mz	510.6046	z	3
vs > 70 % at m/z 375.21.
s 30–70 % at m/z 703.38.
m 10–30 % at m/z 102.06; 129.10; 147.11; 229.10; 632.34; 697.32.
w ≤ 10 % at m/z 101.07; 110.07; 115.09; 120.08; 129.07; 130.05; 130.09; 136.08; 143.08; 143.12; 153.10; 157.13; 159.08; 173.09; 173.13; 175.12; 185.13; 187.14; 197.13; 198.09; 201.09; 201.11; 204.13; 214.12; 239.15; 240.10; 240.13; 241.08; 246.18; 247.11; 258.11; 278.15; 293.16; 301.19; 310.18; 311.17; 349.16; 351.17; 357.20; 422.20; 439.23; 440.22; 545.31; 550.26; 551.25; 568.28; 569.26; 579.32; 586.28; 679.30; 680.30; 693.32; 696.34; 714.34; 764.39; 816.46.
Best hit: QKAEEQIASGIPMK
Confidence in the match: firm, 99%
PTMs: none | Error: +0.0 ppm | Intensity explained: 76% | Bond coverage: 8 of 13 | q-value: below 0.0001 | Taxon: Bacillus subtilis | Measured neutral mass: 1528.792 Da
Fragment matches: 101.07 [a_1]; 102.06 [E immonium]; 120.08 [b_2-H2O^2]; 129.10 [y_1-H2O]; 130.09 [y_1-NH3]; 147.11 [y_1]; 157.13 [int. IA-CO]; 159.08 [int. AS]; 173.09 [int. AE-CO]; 185.13 [int. IA]; 201.09 [int. AE]; 201.11 [int. PM-CO]; 229.10 [int. PM]; 239.15 [b_2-H2O]; 240.10 [int. EQ-H2O]; 240.13 [b_2-NH3]; 258.11 [int. EQ]; 278.15 [y_2]; 311.17 [b_3-NH3]; 349.16 [b_6-NH3^2]; 357.20 [y_3-H2O]; 375.21 [y_3]; 439.23 [b_4-H2O]; 440.22 [b_4-NH3]; 545.31 [y_5]; 568.28 [b_5-H2O]; 569.26 [b_5-NH3]; 586.28 [b_5]; 632.34 [y_6]; 696.34 [b_6-H2O]; 697.32 [b_6-NH3]; 703.38 [y_7]; 714.34 [b_6]; 816.46 [y_8]

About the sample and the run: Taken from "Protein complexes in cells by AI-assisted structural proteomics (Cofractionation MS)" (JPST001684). Organism of origin: Bacillus subtilis subsp. subtilis str. 168. Sample details: strain: 168. Peptides were produced with trypsin as the protease. Data acquired on Q Exactive.